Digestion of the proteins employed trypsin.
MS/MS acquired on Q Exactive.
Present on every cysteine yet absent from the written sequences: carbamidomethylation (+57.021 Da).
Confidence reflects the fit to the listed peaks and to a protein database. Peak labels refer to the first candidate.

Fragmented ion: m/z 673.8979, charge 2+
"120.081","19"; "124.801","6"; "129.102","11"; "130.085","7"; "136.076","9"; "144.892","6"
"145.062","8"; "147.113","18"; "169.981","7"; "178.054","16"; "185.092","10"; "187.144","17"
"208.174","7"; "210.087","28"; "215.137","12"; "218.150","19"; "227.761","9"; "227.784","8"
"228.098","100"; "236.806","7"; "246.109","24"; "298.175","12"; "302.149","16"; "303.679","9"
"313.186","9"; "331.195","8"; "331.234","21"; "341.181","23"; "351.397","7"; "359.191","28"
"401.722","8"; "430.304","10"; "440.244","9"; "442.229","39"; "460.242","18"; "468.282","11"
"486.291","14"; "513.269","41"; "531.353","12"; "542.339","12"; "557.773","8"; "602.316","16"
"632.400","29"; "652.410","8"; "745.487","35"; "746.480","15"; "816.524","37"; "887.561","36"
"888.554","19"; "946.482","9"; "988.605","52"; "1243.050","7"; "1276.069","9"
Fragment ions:
  147.113 y1 +K
  218.150 y2 +A
  331.234 y3 +L
  430.304 y4 +V
  531.353 y5 +T
  632.400 y6 +T
  745.487 y7 +I
  816.524 y8 +A
  887.561 y9 +A
  988.605 y10 +T
  145.062 b1 +(+43.01)-T
  246.109 b2 +T
  359.191 b3 +L
  460.242 b4 +T
  602.316 b6 +AA
  129.102 y1-H2O
  130.085 y1-NH3
  486.291 y10-NH3 2+
  542.339 y11-H2O 2+
  228.098 b2-H2O
  341.181 b3-H2O
  442.229 b4-H2O
  513.269 b5-H2O
  331.195 a3
Likeliest peptide: (+43.01)-TTLTAAITTVLAK
Conf.: probable
Alternatives: none found
Modified residues: carbamylation on the N-terminus
Chemical formula: C59H107N15O20
Monoisotopic mass: 1345.7817 Da
Mass error: -0.3 ppm
Backbone bonds with an ion: 12 of 12
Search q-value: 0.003
Measured neutral mass: 1345.781 Da
Residues the ladder does not order: none